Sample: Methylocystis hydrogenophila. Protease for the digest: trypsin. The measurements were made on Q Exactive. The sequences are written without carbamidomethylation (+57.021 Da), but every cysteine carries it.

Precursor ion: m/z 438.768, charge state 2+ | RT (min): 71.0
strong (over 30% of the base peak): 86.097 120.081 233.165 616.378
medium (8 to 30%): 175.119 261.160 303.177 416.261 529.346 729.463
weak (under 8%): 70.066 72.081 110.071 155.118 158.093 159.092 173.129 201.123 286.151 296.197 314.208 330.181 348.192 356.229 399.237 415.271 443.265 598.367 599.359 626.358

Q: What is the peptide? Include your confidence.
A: FLVTLGAR
Chance of being right: 0.99

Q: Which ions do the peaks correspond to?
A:
175.119: y1
303.177: y3
416.261: y4
616.378: y6
729.463: y7
261.160: b2
158.093: y1-NH3
286.151: y3-NH3
399.237: y4-NH3
598.367: y6-H2O
356.229: y7-H2O^2
443.265: b4-H2O
233.165: a2
173.129: int. VT-CO
201.123: int. VT
296.197: int. LVT-H2O
314.208: int. LVT
72.081: imm V
86.097: imm L/I
120.081: imm F

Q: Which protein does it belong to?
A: Uncharacterized protein (LMG27198_47650, A0A9W6GZ47, Methylocystis echinoides), residues 256 to 263.

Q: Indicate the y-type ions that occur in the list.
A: y1, y3, y4, y6 and y7.

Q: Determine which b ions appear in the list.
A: b2.

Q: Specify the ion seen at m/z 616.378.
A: For m/z 616.378, the assignment is y6: the last 6 residues (VTLGAR), charge 1+.